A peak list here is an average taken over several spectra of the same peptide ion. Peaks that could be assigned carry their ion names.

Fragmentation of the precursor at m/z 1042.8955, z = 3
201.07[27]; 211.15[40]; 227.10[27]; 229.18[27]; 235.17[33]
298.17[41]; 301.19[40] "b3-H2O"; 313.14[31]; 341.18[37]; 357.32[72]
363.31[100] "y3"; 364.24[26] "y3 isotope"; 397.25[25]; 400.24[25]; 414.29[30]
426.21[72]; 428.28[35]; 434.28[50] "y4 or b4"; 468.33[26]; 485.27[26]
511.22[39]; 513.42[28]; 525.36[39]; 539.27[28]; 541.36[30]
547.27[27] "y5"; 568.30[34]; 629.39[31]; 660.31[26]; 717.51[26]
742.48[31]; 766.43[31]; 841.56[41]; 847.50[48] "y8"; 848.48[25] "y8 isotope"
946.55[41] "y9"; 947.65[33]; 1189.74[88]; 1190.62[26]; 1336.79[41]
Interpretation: AKL[Label:13C(6)]DANLKDFEAQLASTETQVGNELAPL[Label:13C(6)]K, probability 0.60

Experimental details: Biological source: Escherichia coli. Fragmented by HCD. Expect fragment mass errors of up to 0.5 m/z.